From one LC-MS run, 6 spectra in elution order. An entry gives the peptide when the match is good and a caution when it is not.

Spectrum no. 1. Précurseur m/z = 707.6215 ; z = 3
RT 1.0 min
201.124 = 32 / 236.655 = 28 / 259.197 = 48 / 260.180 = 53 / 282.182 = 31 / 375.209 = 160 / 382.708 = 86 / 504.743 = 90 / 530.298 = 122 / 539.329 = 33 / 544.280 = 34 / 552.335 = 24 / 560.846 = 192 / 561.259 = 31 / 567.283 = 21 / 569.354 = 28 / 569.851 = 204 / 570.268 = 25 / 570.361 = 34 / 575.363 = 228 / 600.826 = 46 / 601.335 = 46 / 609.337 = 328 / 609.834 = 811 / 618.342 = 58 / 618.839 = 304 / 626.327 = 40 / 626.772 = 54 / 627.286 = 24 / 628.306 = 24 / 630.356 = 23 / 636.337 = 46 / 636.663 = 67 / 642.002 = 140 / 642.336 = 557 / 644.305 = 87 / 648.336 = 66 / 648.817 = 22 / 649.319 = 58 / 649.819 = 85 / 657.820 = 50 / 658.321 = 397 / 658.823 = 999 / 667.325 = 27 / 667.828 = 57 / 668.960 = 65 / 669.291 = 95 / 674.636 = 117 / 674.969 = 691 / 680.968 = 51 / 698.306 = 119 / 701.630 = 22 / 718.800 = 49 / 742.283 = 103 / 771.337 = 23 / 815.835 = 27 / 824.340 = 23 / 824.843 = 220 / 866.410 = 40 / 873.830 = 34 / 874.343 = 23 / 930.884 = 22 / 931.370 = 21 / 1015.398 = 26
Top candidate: R(+6)PDPDS(ph)DEDEDYER(+6)ER(+6) (good, 90%)
Theoretical neutral mass: 2119.8466 Da | Mass error: -1.8 ppm | Bonds covered: 6 of 15 | Source protein: Splicing factor 45 (RBM17, Q96I25) | Residues the ladder does not order: R1-P2, P4-D7, E8-D9, E10-D11, Y12-E13, R14-R16
Fragment ions: {"y(3)++": 236.655, "b(2)+": 260.180, "b(3)+": 375.209, "y(5)++": 382.708, "y(7)++": 504.743, "y(9)++": 626.772, "precursor-H3PO4+++": 674.969, "y(11)-H3PO4++": 718.800, "b(7)-H3PO4+": 771.337, "y(13)-H3PO4++": 824.843, "y(13)++": 873.830, "y(15)-H3PO4++": 930.884, "b(9)-H3PO4+": 1015.398}

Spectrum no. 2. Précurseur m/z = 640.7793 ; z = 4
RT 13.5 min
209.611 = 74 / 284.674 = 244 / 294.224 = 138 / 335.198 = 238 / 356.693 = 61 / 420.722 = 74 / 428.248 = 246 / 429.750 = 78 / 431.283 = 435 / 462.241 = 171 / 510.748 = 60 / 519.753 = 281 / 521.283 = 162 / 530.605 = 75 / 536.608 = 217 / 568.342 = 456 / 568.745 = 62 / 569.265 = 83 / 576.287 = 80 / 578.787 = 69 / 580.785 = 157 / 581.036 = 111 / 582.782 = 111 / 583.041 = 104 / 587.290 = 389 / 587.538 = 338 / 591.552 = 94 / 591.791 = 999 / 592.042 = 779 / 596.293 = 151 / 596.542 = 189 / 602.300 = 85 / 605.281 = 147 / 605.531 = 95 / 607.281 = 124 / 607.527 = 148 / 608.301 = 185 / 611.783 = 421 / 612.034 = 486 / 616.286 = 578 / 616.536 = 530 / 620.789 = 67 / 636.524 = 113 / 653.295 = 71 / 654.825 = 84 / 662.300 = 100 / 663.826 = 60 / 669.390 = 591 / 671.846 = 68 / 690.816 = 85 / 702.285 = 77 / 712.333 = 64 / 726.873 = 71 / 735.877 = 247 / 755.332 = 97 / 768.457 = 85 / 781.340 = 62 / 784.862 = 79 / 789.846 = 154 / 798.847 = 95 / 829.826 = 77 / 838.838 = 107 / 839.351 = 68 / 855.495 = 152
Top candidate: ER(+6)R(+6)EEQT(ph)DTS(ph)DGESVTHHIR(+6) (fair, 70%); else ER(+6)R(+6)EEQT(ph)DT(ph)SDGESVTHHIR(+6) (speculative, 30%)
Source protein: Guanine nucleotide-binding protein-like 1 (GNL1, P36915)
Fragment ions under the best match: {"y(4)++": 284.674, "y(2)+": 294.224, "y(5)++": 335.198, "b(5)++": 356.693, "b(6)++": 420.722, "y(7)++": 428.248, "y(3)+": 431.283, "b(7)-H3PO4++": 462.241, "b(8)-H3PO4++": 519.753, "y(9)++": 521.283, "y(4)+": 568.342, "b(8)++": 568.745, "precursor-H3PO4++++": 616.286, "precursor-H3PO4++++ M+1": 616.536, "precursor-NH3++++": 636.524, "y(11)-H2O++": 653.295, "y(11)++": 662.300, "y(12)-H3PO4++": 663.826, "y(5)+": 669.390, "y(6)+": 768.457, "y(7)+": 855.495}

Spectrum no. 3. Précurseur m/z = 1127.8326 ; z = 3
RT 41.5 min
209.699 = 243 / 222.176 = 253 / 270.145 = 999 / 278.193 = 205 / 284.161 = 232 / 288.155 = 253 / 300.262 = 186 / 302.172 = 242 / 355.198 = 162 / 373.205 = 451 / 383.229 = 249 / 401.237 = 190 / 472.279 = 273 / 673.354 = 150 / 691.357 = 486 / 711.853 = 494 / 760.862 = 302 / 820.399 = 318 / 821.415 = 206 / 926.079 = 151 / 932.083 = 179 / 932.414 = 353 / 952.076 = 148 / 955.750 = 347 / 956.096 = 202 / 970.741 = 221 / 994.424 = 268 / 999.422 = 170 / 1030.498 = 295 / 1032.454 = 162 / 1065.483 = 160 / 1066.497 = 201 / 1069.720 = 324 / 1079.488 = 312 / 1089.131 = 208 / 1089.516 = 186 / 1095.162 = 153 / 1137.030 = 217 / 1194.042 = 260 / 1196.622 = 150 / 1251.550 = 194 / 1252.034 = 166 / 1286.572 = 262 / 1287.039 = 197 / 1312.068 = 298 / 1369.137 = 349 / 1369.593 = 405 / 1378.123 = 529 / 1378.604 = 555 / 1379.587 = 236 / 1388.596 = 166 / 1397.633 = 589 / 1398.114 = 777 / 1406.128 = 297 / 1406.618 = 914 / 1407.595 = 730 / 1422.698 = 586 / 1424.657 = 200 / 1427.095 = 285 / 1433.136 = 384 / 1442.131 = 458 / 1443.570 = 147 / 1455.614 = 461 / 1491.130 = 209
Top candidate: VSTLAGPS(ph)SDDENEEESK(+4)PEK(+4)EDEPQEDAK(+4) (tentative, 50%); else VSTLAGPSS(ph)DDENEEESK(+4)PEK(+4)EDEPQEDAK(+4) (tentative, 40%)
Source protein: E3 ubiquitin-protein ligase HECTD1 (HECTD1, Q9ULT8)
Fragment ions under the best match: {"y(2)+": 222.176, "b(3)-H2O+": 270.145, "internal STL-H2O": 284.161, "b(3)+": 288.155, "internal STL": 302.172, "b(4)-H2O+": 383.229, "b(4)+": 401.237, "b(5)+": 472.279, "y(6)-H2O+": 673.354, "y(6)+": 691.357, "y(12)++": 711.853, "y(7)+": 820.399, "y(14)++": 821.415, "precursor-H3PO4+++": 1095.162, "y(20)++": 1194.042, "y(21)++": 1251.550, "y(22)-NH3++": 1286.572, "y(24)-H3PO4++": 1378.123, "y(25)-H3PO4++": 1406.618, "y(12)+": 1422.698, "y(24)++": 1427.095, "y(26)-H3PO4++": 1442.131, "y(25)++": 1455.614, "y(26)++": 1491.130}

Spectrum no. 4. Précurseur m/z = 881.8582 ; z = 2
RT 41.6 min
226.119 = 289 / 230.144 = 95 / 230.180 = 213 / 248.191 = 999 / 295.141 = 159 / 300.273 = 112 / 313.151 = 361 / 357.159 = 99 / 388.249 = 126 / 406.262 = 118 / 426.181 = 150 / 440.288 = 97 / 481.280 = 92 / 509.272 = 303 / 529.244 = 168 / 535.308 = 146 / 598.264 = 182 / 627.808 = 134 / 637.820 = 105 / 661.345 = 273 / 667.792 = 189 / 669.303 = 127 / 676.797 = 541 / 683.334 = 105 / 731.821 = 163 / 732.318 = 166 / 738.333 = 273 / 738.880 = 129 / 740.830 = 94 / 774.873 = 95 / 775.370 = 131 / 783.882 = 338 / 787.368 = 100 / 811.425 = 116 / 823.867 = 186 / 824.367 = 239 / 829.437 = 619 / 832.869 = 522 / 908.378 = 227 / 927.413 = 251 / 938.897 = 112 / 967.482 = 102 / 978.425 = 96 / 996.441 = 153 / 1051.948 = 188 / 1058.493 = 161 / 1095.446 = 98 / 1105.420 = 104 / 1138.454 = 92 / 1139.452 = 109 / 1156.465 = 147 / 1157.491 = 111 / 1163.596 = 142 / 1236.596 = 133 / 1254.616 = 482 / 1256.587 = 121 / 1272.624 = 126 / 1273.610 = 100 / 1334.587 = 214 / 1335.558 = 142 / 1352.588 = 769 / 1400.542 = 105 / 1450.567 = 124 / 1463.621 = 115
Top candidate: SPQPVC(cam)S(ph)PAGS(ph)EGTPK(+4) (good, 85%); else SPQPVC(cam)S(ph)PAGSEGT(ph)PK(+4) (speculative, 10%)
Theoretical neutral mass: 1761.6984 Da | Mass error: +2.0 ppm | Bonds covered: 7 of 15 | Source protein: Nipped-B-like protein (NIPBL, Q6KC79) | Residues the ladder does not order: S1-Q3, P4-V5, P8-S11, G13-T14, P15-K16
Fragment ions under the best match: {"internal PQ": 226.119, "y(2)-H2O+": 230.180, "y(2)+": 248.191, "b(3)-H2O+": 295.141, "b(3)+": 313.151, "internal PVC(cam)": 357.159, "y(4)-H2O+": 388.249, "y(4)+": 406.262, "a(5)+": 481.280, "b(5)+": 509.272, "y(5)+": 535.308, "y(7)-H3PO4+": 661.345, "b(6)+": 669.303, "y(13)-H3PO4++": 676.797, "y(14)-H3PO4++": 740.830, "y(9)-H3PO4+": 829.437, "precursor-H3PO4++": 832.869, "y(9)+": 927.413, "y(10)-H3PO4+": 996.441, "y(11)-H3PO4+": 1156.465, "y(13)-H3PO4+": 1352.588, "y(13)+": 1450.567}

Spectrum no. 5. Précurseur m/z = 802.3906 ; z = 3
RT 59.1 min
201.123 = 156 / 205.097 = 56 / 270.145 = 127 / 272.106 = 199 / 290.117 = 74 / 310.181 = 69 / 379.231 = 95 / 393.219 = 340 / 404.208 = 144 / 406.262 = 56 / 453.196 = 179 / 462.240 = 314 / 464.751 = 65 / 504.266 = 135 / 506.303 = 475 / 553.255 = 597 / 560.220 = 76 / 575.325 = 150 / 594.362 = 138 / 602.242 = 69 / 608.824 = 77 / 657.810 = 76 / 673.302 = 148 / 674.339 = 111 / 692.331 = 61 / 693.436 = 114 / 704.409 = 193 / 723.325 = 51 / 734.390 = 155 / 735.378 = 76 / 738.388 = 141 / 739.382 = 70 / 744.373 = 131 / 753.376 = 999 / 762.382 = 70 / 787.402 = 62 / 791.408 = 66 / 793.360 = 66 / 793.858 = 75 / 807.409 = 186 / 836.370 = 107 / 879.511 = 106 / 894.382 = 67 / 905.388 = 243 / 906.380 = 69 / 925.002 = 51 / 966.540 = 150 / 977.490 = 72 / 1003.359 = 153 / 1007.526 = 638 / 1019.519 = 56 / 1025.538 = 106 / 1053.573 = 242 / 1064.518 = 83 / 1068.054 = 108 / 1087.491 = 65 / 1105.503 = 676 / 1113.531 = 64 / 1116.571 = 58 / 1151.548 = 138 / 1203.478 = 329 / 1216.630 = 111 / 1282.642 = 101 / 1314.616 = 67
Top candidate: ATGNDLR(+6)PPPPS(ph)PSSDLTHPMK(+4) (good, 90%)
Theoretical neutral mass: 2404.1491 Da | Mass error: +0.3 ppm | Bonds covered: 6 of 21 | Source protein: Ubiquitin carboxyl-terminal hydrolase 36 (USP36, Q9P275) | Residues the ladder does not order: A1-R7, P11-S12, S14-H19, P20-K22
Fragment ions: {"y(3)+": 379.231, "b(9)++": 464.751, "b(10)-H2O++": 504.266, "b(7)+": 734.390, "y(15)-H3PO4++": 787.402, "y(17)-H3PO4++": 925.002, "b(10)-H2O+": 1007.526, "y(9)+": 1019.519, "b(10)+": 1025.538, "y(20)-H3PO4++": 1068.054, "y(10)+": 1116.571, "y(12)-H3PO4+": 1282.642}

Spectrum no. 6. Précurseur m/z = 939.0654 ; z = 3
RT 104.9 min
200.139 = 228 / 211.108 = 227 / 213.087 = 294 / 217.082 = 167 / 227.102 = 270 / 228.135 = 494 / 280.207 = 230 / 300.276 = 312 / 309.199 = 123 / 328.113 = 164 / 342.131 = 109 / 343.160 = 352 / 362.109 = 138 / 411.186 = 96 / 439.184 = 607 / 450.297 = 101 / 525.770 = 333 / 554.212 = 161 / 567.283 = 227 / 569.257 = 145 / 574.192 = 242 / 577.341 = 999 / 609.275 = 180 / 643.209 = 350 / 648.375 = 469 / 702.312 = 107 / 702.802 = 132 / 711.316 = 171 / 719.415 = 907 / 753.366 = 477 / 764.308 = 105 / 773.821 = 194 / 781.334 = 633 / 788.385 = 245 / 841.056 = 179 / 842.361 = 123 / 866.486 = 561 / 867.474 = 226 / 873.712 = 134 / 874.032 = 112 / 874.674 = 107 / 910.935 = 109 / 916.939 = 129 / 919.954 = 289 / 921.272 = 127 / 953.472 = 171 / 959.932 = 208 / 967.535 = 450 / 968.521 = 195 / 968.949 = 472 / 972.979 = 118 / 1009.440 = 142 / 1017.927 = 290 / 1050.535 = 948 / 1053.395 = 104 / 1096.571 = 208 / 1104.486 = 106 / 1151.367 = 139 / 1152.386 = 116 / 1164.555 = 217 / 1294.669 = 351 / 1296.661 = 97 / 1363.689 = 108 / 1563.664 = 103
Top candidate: NLDPDPEPPS(ph)PDS(ph)PTETFAAPAEVR(+6) (firm, 99%)
Theoretical neutral mass: 2814.1770 Da | Mass error: -0.9 ppm | Bonds covered: 11 of 24 | Source protein: Spindlin interactor and repressor of chromatin-binding protein (SPINDOC, Q9BUA3) | Residues the ladder does not order: N1-L2, P4-E7, P8-S13, P14-T15, P21-E23, V24-R25
Fragment ions: {"a(2)+": 200.139, "b(2)-NH3+": 211.108, "internal DP": 213.087, "internal PE": 227.102, "b(2)+": 228.135, "y(2)+": 280.207, "internal DPD": 328.113, "internal DPE": 342.131, "b(3)+": 343.160, "internal PPS(ph)": 362.109, "internal PDPE": 439.184, "internal PPS(ph)PD": 574.192, "y(5)+": 577.341, "y(6)+": 648.375, "y(7)+": 719.415, "b(7)-NH3+": 764.308, "b(7)+": 781.334, "y(15)-H3PO4++": 788.385, "y(8)+": 866.486, "y(9)+": 967.535, "y(18)-H3PO4++": 968.949, "y(18)++": 1017.927, "y(10)+": 1096.571, "y(12)+": 1294.669, "y(13)-H3PO4+": 1363.689}

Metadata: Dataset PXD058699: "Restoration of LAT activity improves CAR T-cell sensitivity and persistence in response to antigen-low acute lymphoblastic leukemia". Sampled organism(s): Homo sapiens. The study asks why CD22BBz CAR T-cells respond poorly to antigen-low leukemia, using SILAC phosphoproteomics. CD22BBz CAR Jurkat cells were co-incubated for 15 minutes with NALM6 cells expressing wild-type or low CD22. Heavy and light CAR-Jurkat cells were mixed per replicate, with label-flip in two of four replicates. SDS/TCEP lysis, SP3 digestion with Lys-C/trypsin, TiO2 then Fe-NTA phosphopeptide enrichment, high-pH C18 fractionation into 12 concatenated fractions; SILAC (light/medium/heavy) analysed on Q Exactive HF-X. Conditions of this sample: strain: Jurkat (CD22BBz CAR clone) co-incubated with NALM6; material: cells; time: 15 min co-incubation; extract: phosphopeptides (TiO2 and Fe-NTA enrichment); fraction: high pH fraction 5. Protease: trypsin. The fragmentation method was HCD, and the measurements were made on Q Exactive HF-X.